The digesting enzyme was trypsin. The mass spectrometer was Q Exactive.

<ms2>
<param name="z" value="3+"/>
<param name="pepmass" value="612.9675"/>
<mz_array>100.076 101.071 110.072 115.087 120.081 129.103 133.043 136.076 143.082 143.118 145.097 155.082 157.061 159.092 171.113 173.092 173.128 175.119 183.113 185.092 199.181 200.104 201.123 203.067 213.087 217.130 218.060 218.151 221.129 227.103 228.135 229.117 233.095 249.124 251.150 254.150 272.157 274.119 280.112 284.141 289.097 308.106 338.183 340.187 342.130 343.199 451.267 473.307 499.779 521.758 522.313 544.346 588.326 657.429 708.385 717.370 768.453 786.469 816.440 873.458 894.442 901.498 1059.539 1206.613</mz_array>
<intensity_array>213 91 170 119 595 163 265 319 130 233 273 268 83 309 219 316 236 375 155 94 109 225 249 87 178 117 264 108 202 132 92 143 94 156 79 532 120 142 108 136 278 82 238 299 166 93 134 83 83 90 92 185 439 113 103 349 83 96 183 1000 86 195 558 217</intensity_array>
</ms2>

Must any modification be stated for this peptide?
Yes, this peptide carries carbamidomethylation on C7.

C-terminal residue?
That is arginine (R).

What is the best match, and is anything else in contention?
* ATVAAGC[+57.0215]FWGVEHLYR	99%

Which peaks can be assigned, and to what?
- 110.072: imm. H
- 115.087: internal AA-CO
- 120.081: imm. F
- 133.043: imm. C(cam)
- 136.076: imm. Y
- 143.082: internal AA
- 143.118: internal VA-CO
- 145.097: a2
- 155.082: b2-H2O
- 159.092: imm. W
- 171.113: internal VA
- 173.092: b2
- 173.128: internal TV-CO
- 175.119: y1
- 183.113: internal TV-H2O
- 200.104: internal AAG
- 201.123: internal TV
- 218.060: internal GC[+57.0215]
- 229.117: internal VE
- 251.150: internal HL
- 254.150: b3-H2O
- 280.112: internal C[+57.0215]F-CO
- 289.097: internal AGC[+57.0215]
- 308.106: internal C[+57.0215]F
- 338.183: y2
- 343.199: b4
- 451.267: y3
- 521.758: y8-NH3++
- 588.326: y4
- 717.370: y5
- 816.440: y6
- 873.458: y7
- 1059.539: y8
- 1206.613: y9

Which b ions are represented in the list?
b2 and b4.

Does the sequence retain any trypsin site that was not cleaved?
Missed cleavages: none.